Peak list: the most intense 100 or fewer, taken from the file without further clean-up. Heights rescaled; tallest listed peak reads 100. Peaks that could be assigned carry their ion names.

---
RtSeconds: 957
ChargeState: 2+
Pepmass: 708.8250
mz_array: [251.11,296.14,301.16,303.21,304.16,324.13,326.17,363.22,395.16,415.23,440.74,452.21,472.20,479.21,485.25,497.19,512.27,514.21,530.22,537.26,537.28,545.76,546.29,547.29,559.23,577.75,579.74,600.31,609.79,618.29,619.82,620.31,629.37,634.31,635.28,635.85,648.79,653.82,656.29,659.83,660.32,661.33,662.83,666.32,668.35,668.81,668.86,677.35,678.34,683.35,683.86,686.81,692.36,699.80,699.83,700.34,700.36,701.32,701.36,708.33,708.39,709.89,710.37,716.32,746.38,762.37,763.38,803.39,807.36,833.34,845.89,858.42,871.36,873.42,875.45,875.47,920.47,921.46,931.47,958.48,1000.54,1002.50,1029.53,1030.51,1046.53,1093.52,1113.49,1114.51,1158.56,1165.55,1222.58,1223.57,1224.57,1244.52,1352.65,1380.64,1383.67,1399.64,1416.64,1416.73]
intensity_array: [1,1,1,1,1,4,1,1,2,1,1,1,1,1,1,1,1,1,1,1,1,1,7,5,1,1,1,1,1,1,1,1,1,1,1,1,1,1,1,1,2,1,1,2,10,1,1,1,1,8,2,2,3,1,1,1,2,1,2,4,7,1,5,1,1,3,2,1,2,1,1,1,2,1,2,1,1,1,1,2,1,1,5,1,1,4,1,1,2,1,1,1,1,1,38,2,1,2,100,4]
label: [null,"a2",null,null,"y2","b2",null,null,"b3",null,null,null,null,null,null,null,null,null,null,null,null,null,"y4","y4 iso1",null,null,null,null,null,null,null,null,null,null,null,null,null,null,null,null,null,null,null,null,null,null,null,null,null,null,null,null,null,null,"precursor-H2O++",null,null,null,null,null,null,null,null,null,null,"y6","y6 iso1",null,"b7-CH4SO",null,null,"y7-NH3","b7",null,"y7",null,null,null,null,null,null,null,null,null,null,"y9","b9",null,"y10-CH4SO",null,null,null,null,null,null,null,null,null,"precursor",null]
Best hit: (cam)-HEAM(ox)ITDLEER (unlikely, 20%) / H(cam)EAM(ox)ITDLEER (unlikely, 10%) / HE(cam)AM(ox)ITDLEER (unlikely, 5%)
Observed mass: 1415.635 Da

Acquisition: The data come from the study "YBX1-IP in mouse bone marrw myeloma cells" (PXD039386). Source organism: Mus musculus. The sample: material: bone marrow myeloma cells; treatment: immunoprecipitation with anti-YBX1 antibody; extract: YBX1 immunoprecipitate, in-gel trypsin digest. The protein sample was treated with trypsin for digestion. How were the spectra acquired? On Q Exactive HF, using CID.